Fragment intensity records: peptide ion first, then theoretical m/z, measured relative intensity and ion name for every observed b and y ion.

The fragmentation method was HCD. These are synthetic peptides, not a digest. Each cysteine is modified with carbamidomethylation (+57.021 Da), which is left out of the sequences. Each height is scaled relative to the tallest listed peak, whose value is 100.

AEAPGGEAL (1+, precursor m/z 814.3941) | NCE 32
132.102 1 y1
201.087 9 b2
203.139 3 y2
272.124 5 b3
332.182 1 y3
369.177 1 b4
389.203 1 y4
426.198 1 b5
446.225 2 y5
483.220 10 b6
543.277 100 y6
612.262 9 b7
614.314 20 y7
683.299 5 b8

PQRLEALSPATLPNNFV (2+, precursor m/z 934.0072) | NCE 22
118.086 1 y1
226.119 2 b2
265.155 2 y2
379.198 2 y3
382.220 2 b3
493.241 1 y4
495.304 2 b4
532.298 1 b10++
582.822 4 b11++
590.293 100 y5
624.346 6 b5
639.364 3 b12++
687.891 1 b13++
695.383 4 b6
703.377 13 y6
744.912 3 b14++
801.934 10 b15++
804.425 2 y7
808.468 24 b7
875.462 23 y8
875.468 23 b16++
885.481 1 y16++
895.500 26 b8
972.515 17 y9
992.552 1 b9
1059.547 9 y10
1063.589 9 b10
1164.637 13 b11
1172.631 6 y11
1243.668 1 y12
1277.721 86 b12
1488.817 2 b14
1602.860 1 b15
1641.896 1 y15

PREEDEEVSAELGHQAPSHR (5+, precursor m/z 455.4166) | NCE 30
175.119 31 y1
248.635 16 y4++
254.161 13 b2
256.627 9 b4++
278.144 11 y7+++
312.178 12 y2
314.140 49 b5++
334.846 8 y9+++
377.860 4 y10+++
378.662 33 b6++
383.204 9 b3
399.210 21 y3
401.539 6 y11+++
416.712 45 y7++
430.550 10 y12+++
443.183 57 b7++
445.223 69 y8++
492.717 5 b8++
496.263 93 y4
501.765 91 y9++
512.246 26 b4
536.233 5 b9++
566.286 86 y10++
567.300 88 y5
601.805 72 y11++
627.273 84 b5
645.321 100 y12++
694.855 6 y13++
695.358 71 y6
756.316 71 b6
832.417 6 y7
885.358 89 b7
889.439 16 y8
984.427 6 b8

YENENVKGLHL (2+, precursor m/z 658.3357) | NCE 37
132.102 28 y1
269.161 100 y2
293.113 58 b2
407.156 13 b3
439.266 40 y4
567.361 58 y5
666.430 22 y6
780.473 23 y7
909.515 13 y8
934.427 8 b8
1023.558 25 y9

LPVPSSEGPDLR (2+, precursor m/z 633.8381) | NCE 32
175.119 2 y1
211.144 49 b2
288.203 36 y2
310.213 16 b3
387.193 1 y7++
407.265 1 b4
430.709 1 y8++
479.235 47 y9++
494.297 1 b5
500.283 1 y4
528.770 5 y10++
557.304 8 y5
577.296 4 y11++
581.329 1 b6
686.347 2 y6
710.372 1 b7
773.379 6 y7
860.411 10 y8
957.464 100 y9
979.473 5 b10
1056.532 12 y10
1153.585 3 y11

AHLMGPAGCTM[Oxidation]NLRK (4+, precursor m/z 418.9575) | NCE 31
147.113 22 y1
209.103 43 b2
303.214 8 y2
304.155 5 b6++
322.187 33 b3
388.527 7 y10+++
389.716 12 y6++
416.298 3 y3
469.731 17 y7++
498.242 41 y8++
510.249 100 b5
530.341 18 y4
533.760 40 y9++
582.287 3 y10++
610.797 7 y11++
677.376 11 y5
778.424 15 y6

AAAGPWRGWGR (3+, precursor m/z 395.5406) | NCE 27
143.081 14 b2
175.119 2 y1
214.119 1 b3
232.140 1 y2
271.140 1 b4
384.201 1 b8++
409.214 2 y6++
418.220 1 y3
457.741 10 y7++
475.241 3 y4
477.241 1 b9++
486.252 30 y8++
521.770 100 y9++
557.289 29 y10++

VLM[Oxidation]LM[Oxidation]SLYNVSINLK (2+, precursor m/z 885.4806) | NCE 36
147.113 28 y1
213.160 73 b2
260.197 28 y2
360.195 100 b3
374.240 66 y3
473.279 15 b4
487.324 30 y4
574.356 84 y5
620.315 7 b5
673.424 25 y6
707.347 8 b6
787.467 36 y7
820.431 8 b7
950.531 53 y8
1063.615 19 y9
1150.647 38 y10
1297.682 11 y11
1410.766 8 y12

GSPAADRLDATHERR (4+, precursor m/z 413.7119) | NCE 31
145.061 9 b2
166.114 11 y2++
175.119 9 y1
230.635 1 y3++
299.164 2 y4++
313.151 1 b4
331.220 2 y2
333.177 1 y8+++
349.688 1 y5++
385.207 37 y6++
385.211 37 y9+++
423.553 2 y10+++
442.720 2 y7++
447.232 34 y11+++
460.263 1 y3
470.911 100 y12+++
493.243 1 b14+++
499.262 3 y8++
503.262 93 y13+++
577.313 1 y9++
597.322 1 y4
670.345 1 y11++
705.863 1 y12++
739.361 5 b14++

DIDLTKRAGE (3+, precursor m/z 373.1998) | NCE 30
148.060 21 y1
205.082 6 y2
229.118 28 b2
280.661 3 y5++
331.185 41 y6++
387.727 43 y7++
432.220 19 y4
445.241 100 y8++
501.783 7 y9++
560.315 39 y5
661.363 94 y6
774.447 6 y7
889.474 6 y8

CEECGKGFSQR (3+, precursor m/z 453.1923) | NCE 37
175.119 29 y1
290.081 10 b2
303.178 6 y2
361.701 6 y6++
390.210 44 y3
390.212 44 y7++
419.123 6 b3
470.227 20 y8++
534.748 3 y9++
537.278 22 y4
594.299 100 y5
599.269 3 y10++
722.394 10 y6
779.416 28 y7
939.447 6 y8